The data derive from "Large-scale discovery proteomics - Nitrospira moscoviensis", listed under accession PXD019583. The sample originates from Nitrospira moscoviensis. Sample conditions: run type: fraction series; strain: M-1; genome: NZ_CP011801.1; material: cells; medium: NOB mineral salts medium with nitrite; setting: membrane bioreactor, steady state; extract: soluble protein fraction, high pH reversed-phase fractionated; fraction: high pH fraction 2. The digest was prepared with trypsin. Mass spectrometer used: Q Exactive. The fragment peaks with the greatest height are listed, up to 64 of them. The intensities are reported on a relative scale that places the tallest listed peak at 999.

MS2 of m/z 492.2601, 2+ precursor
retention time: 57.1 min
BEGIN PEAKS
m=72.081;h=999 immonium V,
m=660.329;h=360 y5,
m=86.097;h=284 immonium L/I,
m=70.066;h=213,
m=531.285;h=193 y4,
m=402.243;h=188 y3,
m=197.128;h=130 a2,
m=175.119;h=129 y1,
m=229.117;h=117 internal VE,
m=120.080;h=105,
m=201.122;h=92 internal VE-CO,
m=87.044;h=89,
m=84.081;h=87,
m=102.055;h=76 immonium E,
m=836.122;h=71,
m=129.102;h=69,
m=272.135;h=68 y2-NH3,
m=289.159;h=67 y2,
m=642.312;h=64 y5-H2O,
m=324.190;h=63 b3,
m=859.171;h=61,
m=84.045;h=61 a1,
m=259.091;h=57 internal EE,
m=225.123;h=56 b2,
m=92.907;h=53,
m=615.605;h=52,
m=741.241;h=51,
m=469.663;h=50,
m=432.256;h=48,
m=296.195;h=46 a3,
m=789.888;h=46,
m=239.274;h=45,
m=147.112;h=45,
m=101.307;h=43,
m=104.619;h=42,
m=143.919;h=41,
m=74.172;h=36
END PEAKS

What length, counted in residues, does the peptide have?
The peptide is 8 residues long.

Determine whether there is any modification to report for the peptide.
Yes, this peptide carries cyclisation to pyroglutamate on the N-terminus.

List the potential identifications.
1. (pyro)-QIVEELNR | confident

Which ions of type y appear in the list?
y1, y2, y3, y4 and y5.

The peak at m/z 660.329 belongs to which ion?
The m/z 660.329 peak is y5, meaning the last 5 residues (EELNR), charge 1+.

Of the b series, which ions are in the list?
b2 and b3.

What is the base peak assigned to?
m/z 72.081 is due to immonium V, that is, the immonium ion of valine.